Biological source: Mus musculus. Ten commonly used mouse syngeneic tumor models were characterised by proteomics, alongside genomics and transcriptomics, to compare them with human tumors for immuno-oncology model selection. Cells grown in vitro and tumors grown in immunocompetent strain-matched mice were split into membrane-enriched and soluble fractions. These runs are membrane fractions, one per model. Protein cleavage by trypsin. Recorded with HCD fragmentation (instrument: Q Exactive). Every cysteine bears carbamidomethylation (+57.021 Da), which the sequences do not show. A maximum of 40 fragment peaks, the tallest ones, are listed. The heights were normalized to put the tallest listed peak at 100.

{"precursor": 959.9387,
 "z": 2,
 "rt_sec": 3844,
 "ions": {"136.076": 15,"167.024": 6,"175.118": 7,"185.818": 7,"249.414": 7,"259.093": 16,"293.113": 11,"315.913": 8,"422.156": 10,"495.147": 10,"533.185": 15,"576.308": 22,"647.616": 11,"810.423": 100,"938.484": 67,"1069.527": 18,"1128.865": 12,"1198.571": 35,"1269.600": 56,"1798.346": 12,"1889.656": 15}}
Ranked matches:
- EEYEVAEMGAPHGSASVR | 0.99
Modifications: none; Chemical formula: C80H123N23O30S; Precursor error: +5.3 ppm; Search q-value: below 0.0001; Taxon: Mus musculus; Measured neutral mass: 1917.863 Da
Matched peaks: 175.118: y1 +R, 576.308: y6, 810.423: y8 +PH, 938.484: y10 +GA, 1069.527: y11 +M, 1198.571: y12 +E, 1269.600: y13 +A, 259.093: b2 +EE, 422.156: b3 +Y, 533.185: b4-H2O, 293.113: EY internal, 136.076: imm(Y)